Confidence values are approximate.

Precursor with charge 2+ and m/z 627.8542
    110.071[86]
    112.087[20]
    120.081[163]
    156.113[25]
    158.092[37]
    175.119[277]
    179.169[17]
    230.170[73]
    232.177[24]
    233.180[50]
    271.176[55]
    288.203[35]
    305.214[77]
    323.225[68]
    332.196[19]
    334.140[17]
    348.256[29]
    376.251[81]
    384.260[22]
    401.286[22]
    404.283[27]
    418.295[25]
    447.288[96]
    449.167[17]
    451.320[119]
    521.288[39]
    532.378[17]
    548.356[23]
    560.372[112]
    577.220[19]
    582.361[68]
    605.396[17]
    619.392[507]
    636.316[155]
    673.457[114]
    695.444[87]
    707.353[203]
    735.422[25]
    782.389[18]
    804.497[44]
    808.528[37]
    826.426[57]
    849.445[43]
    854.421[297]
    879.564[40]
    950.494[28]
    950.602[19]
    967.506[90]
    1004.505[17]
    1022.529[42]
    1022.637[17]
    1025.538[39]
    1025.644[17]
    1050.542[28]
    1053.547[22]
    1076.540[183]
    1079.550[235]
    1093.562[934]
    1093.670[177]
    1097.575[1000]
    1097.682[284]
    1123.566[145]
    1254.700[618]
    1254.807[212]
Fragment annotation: imm(R-NH3) 112.087 | imm(F) 120.081 | y1-NH3 158.092 | y1 175.119 | y2-NH3 271.176 | y2 288.203 | whole tag 305.214 | internal AFI 332.196 | internal DAF 334.140 | y3-NH3 384.260 | y3 401.286 | internal DDAF 449.167 | b2 521.288 | y4 548.356 | y5 619.392 | b3 636.316 | b4 707.353 | a5 826.426 | y7 849.445 | b5 854.421 | b6 967.506 | p 1254.700
Proposed peptide: [TMTpro]-TDDAFILR
Est. probability: 0.99
Mods: a TMTpro tag on the N-terminus; Formula: C50[13C]7H92N12[15N]2O17; Precursor error: -0.2 ppm; Intensity explained: 37%; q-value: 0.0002; Neutral mass: 1253.694 Da; Order taken from the database: none

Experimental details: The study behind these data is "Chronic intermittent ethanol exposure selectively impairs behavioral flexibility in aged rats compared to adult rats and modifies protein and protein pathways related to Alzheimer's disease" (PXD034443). The biological material was derived from Rattus norvegicus. Sample conditions: material: hippocampus; time: aged (70 weeks old at start); tmt mix: ethanol gavage and water gavage rats; fraction: 20. Digested with trypsin. Recorded on Q Exactive HF.